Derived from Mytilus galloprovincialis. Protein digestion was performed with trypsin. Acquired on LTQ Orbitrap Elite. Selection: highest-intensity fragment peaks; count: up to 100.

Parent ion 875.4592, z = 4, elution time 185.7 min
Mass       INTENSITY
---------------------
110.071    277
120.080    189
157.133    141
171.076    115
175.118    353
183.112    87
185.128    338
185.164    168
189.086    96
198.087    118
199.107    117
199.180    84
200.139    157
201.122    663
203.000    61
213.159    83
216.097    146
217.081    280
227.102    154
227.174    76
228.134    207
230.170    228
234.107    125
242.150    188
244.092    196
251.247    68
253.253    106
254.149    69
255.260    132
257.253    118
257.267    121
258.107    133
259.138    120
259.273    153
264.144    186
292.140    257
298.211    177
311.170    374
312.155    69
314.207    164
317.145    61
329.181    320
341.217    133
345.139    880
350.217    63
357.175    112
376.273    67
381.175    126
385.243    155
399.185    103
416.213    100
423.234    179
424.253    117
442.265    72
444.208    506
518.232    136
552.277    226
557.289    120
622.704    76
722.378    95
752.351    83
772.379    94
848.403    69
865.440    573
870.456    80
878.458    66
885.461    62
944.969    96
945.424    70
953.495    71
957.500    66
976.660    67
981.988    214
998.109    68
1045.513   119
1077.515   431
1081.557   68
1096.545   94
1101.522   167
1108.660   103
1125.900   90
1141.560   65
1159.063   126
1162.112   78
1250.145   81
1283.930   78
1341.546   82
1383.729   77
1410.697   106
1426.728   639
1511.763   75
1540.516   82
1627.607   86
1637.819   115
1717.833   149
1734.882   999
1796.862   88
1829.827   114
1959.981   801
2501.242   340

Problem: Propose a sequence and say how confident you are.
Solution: TDQVIQSLIALVQEPEPGHPLRPDLAEEFTR - 0.99

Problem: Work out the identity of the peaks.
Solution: 110.071 [immonium H]; 120.080 [immonium F]; 157.133 [int(IA-CO)]; 175.118 [y1]; 183.112 [int(SL-H2O)]; 185.128 [int(IA)]; 185.164 [int(VI-CO)]; 189.086 [a2]; 198.087 [int(QS-H2O)]; 199.107 [int(EP-CO)]; 199.180 [int(LI-CO)]; 200.139 [int(QV-CO)]; 201.122 [int(SL)]; 213.159 [int(VI)]; 216.097 [int(QS)]; 217.081 [b2]; 227.102 [int(EP)]; 227.174 [int(LI)]; 228.134 [int(QV)]; 242.150 [int(IQ)]; 244.092 [int(DQ)]; 258.107 [int(QE)]; 259.138 [y2-NH3]; 292.140 [int(PGH)]; 298.211 [int(LIA)]; 311.170 [int(IQS-H2O)]; 314.207 [int(SLI)]; 317.145 [a3]; 329.181 [int(IQS)]; 341.217 [int(QVI)]; 345.139 [b3]; 357.175 [int(VQE)]; 381.175 [int(PEPG)]; 385.243 [int(SLIA)]; 416.213 [a4]; 423.234 [y3]; 442.265 [int(IQSL)]; 444.208 [b4]; 518.232 [int(PEPGH)]; 552.277 [y4]; 557.289 [b5]; 722.378 [y12++]; 752.351 [y6]; 772.379 [b7]; 848.403 [y7-NH3]; 865.440 [y7]; 885.461 [b8]; 1045.513 [y18++]; 1077.515 [y9]; 1159.063 [y20++]; 1426.728 [y12-NH3]; 1637.819 [y14]; 1717.833 [y15-NH3]; 1734.882 [y15]; 2501.242 [y22]

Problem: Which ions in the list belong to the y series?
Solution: y1, y3, y4, y6, y7, y9, y12, y14, y15, y18, y20 and y22.

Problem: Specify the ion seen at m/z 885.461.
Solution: Peak at m/z 885.461, assigned b8: the first 8 residues (TDQVIQSL), charge 1+.